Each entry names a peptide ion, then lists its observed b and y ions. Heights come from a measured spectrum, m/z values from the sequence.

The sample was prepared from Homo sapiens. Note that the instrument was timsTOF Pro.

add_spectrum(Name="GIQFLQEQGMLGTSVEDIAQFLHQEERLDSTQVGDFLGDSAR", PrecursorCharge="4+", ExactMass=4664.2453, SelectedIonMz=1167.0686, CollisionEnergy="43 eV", mz_values=np.array([299.171,446.240,559.324,687.382,765.389,816.425,944.484,1130.533,1164.564,1245.630,1324.639]), intensity_values=np.array([39.01,84.13,46.34,43.29,48.78,5.49,41.46,61.57,100.00,35.99,31.71]), ann=["b3+","b4+","b5+","b6+","y7+","b7+","b8+","y20++","y11+","b11+","y23++"])

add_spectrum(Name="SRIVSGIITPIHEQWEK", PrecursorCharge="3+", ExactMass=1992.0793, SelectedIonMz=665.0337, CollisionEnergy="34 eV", mz_values=np.array([357.219,464.285,533.769,584.293,590.293,600.346,702.404,713.430,719.336,766.433,818.938,826.515,856.395,927.562,1066.532,1167.579]), intensity_values=np.array([7.97,100.00,93.80,40.70,66.36,68.16,82.32,54.00,37.16,92.04,95.56,40.70,54.00,46.02,43.36,38.06]), ann=["b7++","b9++","y8++","y9++","y4+","b6+","b13++","b7+","y5+","b14++","y14++","b8+","y6+","b9+","y8+","y9+"])

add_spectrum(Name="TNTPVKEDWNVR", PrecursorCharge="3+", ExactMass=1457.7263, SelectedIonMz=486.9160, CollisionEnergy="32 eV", mz_values=np.array([216.098,274.187,388.230,473.741,571.801,574.310,689.337,818.379,885.431,946.474,1045.542,1142.595]), intensity_values=np.array([49.63,75.88,24.11,14.89,68.07,60.99,41.14,63.82,27.66,100.00,23.40,34.74]), ann=["b2+","y2+","y3+","y7++","y9++","y4+","y5+","y6+","b8+","y7+","y8+","y9+"])

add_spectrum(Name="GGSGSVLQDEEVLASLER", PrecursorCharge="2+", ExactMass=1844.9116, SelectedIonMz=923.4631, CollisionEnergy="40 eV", mz_values=np.array([346.136,417.246,445.204,504.278,558.288,575.315,686.347,688.399,787.467,1045.552,1059.459,1160.579,1271.611,1288.638,1401.722]), intensity_values=np.array([100.00,38.40,79.20,34.40,48.00,37.60,52.00,74.41,64.79,72.02,68.02,46.41,95.21,18.40,21.59]), ann=["b5+","y3+","b6+","y4+","b7+","y5+","b8+","y6+","y7+","y9+","b11+","y10+","b13+","y11+","y12+"])

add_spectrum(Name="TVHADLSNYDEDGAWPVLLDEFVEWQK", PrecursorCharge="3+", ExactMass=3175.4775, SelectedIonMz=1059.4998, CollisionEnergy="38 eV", mz_values=np.array([338.182,461.251,590.293,709.297,744.815,751.898,836.430,837.855,838.405,844.938,886.382,935.916,965.473,966.481,1001.469,1080.500,1193.584,1245.538,1294.103,1306.668,1488.624]), intensity_values=np.array([46.85,97.22,37.06,74.12,77.64,100.00,34.96,85.30,79.74,44.07,60.84,55.96,47.56,36.35,49.66,27.98,43.36,72.02,44.07,30.76,36.35]), ann=["b3+","y3+","y4+","b13++","b14++","y12++","y6+","b15++","b8+","y13++","b16++","b17++","y7+","y16++","b9+","y8+","y9+","b11+","b23++","y10+","b14+"])

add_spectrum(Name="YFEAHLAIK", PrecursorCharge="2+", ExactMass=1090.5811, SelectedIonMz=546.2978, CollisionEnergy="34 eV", mz_values=np.array([311.139,331.234,440.182,444.318,581.377,648.278,652.414,781.457,832.399,928.525]), intensity_values=np.array([100.00,82.23,61.13,67.77,63.33,62.21,31.10,62.21,77.78,77.78]), ann=["b2+","y3+","b3+","y4+","y5+","b5+","y6+","y7+","b7+","y8+"])

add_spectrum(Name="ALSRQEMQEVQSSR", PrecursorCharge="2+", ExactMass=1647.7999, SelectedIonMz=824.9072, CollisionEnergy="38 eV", mz_values=np.array([477.242,576.310,685.363,816.403,1073.504,1221.553]), intensity_values=np.array([61.91,55.96,98.83,92.87,10.71,100.00]), ann=["y4+","y5+","b6+","b7+","b9+","y10+"])

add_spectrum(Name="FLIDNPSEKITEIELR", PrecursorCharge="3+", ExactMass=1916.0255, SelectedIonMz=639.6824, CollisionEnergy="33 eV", mz_values=np.array([374.244,417.246,489.271,501.303,530.330,565.824,609.340,657.867,659.372,700.366,714.888,760.420,772.402,815.422,828.944,873.504,885.486,1001.599,1130.642,1217.674,1314.726]), intensity_values=np.array([31.98,36.04,11.17,55.86,32.50,46.70,43.65,100.00,34.52,46.70,25.88,69.53,88.33,4.57,68.02,29.96,38.06,50.24,4.57,23.35,47.22]), ann=["b3+","y3+","b4+","y8++","y4+","y9++","y10++","y11++","y5+","b6+","y12++","y6+","y13++","b14++","y14++","y7+","y15++","y8+","y9+","y10+","y11+"])

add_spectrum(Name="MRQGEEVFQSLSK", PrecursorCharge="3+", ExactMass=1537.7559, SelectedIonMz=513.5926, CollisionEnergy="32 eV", mz_values=np.array([347.229,434.261,473.229,562.320,602.271,709.388,731.314,808.456,830.383,1192.542]), intensity_values=np.array([26.76,75.34,56.35,51.42,100.00,42.97,68.99,28.17,83.11,33.81]), ann=["y3+","y4+","b4+","y5+","b5+","y6+","b6+","y7+","b7+","b10+"])

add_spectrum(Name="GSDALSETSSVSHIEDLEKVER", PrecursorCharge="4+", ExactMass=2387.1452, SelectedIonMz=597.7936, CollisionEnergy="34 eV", mz_values=np.array([304.162,331.125,403.230,444.209,531.325,565.806,660.367,770.902,773.452,814.418,929.463,972.979,1130.605]), intensity_values=np.array([94.14,60.79,47.07,72.56,88.23,63.72,52.93,86.28,49.02,100.00,53.91,99.02,65.67]), ann=["y2+","b4+","y3+","b5+","y4+","y9++","y5+","y13++","y6+","y14++","y16++","y17++","y9+"])